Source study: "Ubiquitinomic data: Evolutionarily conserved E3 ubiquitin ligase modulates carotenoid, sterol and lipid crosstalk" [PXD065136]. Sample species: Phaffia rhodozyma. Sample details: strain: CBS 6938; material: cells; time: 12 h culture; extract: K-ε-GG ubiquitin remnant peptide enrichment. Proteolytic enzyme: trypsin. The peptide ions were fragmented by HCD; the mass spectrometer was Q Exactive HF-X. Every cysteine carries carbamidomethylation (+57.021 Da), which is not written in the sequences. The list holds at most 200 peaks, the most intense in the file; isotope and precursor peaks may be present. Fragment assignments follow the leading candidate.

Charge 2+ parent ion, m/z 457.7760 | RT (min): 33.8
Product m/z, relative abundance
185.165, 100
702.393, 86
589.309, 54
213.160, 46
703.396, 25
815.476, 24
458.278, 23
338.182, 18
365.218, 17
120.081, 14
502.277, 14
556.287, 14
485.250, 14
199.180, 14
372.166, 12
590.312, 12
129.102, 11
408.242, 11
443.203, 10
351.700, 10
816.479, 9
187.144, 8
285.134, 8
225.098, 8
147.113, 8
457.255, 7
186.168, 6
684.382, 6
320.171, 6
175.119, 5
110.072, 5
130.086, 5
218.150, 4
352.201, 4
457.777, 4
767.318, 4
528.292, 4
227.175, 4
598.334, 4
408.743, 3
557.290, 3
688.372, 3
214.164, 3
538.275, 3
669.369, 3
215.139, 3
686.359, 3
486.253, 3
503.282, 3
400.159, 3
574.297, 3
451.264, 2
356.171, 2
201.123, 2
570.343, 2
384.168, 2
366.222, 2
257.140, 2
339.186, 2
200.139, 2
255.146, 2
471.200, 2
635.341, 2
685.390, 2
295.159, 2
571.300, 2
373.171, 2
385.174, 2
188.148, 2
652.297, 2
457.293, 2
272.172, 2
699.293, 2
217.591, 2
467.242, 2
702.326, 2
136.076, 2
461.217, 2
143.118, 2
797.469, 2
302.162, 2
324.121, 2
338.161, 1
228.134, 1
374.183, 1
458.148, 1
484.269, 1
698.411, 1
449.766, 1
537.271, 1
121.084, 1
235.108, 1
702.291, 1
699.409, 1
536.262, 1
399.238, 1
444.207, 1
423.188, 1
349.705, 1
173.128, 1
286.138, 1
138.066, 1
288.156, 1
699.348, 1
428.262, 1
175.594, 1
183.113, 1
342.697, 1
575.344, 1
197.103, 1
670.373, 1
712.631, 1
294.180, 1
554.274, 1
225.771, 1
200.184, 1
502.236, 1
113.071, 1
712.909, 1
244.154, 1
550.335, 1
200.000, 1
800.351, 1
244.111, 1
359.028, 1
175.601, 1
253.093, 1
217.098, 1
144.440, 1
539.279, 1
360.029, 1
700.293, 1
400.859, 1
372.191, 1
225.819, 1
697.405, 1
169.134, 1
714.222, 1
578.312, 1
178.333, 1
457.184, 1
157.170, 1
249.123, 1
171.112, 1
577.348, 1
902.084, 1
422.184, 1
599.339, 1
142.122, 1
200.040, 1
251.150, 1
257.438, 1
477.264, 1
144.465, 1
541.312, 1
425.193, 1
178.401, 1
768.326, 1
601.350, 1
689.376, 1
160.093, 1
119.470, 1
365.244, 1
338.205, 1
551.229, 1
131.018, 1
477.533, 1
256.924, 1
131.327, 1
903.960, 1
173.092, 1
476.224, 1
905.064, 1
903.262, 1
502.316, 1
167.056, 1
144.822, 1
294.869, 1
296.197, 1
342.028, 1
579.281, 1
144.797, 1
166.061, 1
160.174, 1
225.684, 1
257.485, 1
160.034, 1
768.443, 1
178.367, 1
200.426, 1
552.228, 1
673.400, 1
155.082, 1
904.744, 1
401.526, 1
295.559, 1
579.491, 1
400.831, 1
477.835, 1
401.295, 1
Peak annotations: 110.072 = imm. H | 120.081 = imm. F | 121.084 = imm. F isotope | 129.102 = y1-18 | 130.086 = y1-17 | 147.113 = y1 | 185.165 = a2 | 186.168 = a2 isotope | 197.103 = internal SH-28 | 199.180 = internal LI-28 | 200.139 = y2-18 | 201.123 = y2-17 | 213.160 = b2 | 214.164 = b2 isotope | 218.150 = y2 | 225.098 = internal SH | 227.175 = internal LI | 257.140 = internal HF-28 | 285.134 = internal HF | 286.138 = internal HF isotope | 295.159 = y5^2+ | 320.171 = internal ISH-18 | 338.182 = internal ISH | 339.186 = internal ISH isotope | 342.697 = y6-18^2+ | 351.700 = y6^2+ | 352.201 = y6^2+ isotope | 356.171 = internal HFA | 365.218 = y3 | 366.222 = y3 isotope | 372.166 = internal SHF | 373.171 = internal SHF isotope | 399.238 = y7-18^2+ | 408.242 = y7^2+ | 408.743 = y7^2+ isotope | 443.203 = internal SHFA | 444.207 = internal SHFA isotope | 451.264 = internal LISH | 457.777 = precursor^2+ | 484.269 = y4-18 | 485.250 = y4-17 | 486.253 = y4-17 isotope | 502.277 = y4 | 503.282 = y4 isotope | 550.335 = b5 | 571.300 = y5-18 | 589.309 = y5 | 590.312 = y5 isotope | 684.382 = y6-18 | 685.390 = y6-18 isotope | 697.405 = b6 | 702.393 = y6 | 703.396 = y6 isotope | 768.443 = b7 | 797.469 = y7-18 | 815.476 = y7 | 816.479 = y7 isotope
Candidate peptides:
  VLISHFAK | firm, 99%
PTMs: none
Elemental formula: C44H71N11O10
Calculated monoisotopic mass: 913.5385 Da
Precursor mass error: -1.2 ppm
From protein: ER membrane protein complex subunit 1 (A0A0F7SGE8)
Position in protein: 289-296
Protein's organism: Phaffia rhodozyma
Measured neutral mass: 913.537 Da